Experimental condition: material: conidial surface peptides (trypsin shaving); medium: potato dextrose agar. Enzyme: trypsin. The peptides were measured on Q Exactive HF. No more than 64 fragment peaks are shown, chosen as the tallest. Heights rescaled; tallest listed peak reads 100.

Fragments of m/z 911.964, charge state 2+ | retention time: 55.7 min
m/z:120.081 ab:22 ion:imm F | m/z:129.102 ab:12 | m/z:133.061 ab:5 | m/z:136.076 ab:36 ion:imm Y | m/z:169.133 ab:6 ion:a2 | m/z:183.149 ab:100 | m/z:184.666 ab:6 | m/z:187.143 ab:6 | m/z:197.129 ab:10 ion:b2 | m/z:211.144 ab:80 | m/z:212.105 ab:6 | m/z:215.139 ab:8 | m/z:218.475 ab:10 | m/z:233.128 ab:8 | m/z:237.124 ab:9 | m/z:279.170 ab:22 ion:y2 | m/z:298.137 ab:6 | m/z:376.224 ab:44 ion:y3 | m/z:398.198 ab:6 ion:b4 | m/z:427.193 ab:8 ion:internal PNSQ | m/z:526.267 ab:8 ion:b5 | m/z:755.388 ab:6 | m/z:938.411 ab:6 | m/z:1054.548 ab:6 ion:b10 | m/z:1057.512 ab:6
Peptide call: VPNSQKTGEIETYPLF
Probability correct: 0.90
Modified residues: none
Molecular formula: C83H127N19O27
Calculated monoisotopic mass: 1821.9149 Da
Explained intensity: 38%
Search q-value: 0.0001
Peptide ends: one end was not made by the enzyme